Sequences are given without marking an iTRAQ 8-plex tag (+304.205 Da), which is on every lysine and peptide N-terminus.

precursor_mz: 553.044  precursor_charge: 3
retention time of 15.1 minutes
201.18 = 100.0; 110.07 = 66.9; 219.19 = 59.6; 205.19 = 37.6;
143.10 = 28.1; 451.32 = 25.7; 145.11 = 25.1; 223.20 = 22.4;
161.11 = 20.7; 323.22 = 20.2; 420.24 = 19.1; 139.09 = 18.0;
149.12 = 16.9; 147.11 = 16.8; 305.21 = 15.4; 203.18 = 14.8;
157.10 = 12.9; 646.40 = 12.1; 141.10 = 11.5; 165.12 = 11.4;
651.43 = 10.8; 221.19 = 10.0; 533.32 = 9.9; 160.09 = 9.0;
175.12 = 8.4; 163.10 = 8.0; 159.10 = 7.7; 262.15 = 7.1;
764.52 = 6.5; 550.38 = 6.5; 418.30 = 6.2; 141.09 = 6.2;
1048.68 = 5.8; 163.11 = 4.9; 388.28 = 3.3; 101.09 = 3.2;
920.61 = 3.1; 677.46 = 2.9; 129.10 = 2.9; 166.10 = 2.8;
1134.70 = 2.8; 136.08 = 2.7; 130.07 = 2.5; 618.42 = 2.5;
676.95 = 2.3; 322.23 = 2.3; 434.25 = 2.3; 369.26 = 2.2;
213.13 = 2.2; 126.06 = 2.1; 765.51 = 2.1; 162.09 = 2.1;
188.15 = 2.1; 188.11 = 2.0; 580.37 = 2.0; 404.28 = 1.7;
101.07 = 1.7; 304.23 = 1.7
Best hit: KGVITVK (highly likely)
Modifications: only the fixed ones
Molecular formula: C55[13C]21H137N18[15N]3O18
Bonds covered: 5 of 6
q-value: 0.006
Marked peaks:
  305.21 intact tag
  369.26 b1^2
  451.32 y1
  550.38 y2
  651.43 y3
  764.52 y4
  920.61 y6

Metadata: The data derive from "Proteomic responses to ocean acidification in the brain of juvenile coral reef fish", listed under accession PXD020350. This sample is of Acanthochromis polyacanthus origin. Sample details: material: whole brain; time: juvenile, 5 weeks old; extract: protein, tryptic peptides, SCX fractionated; mixed channels: control and elevated CO2 (short-term, long-term, inter-generational) for sensitive and tolerant parental phenotypes. Enzyme used for proteolysis: trypsin. Recorded on Q Exactive HF.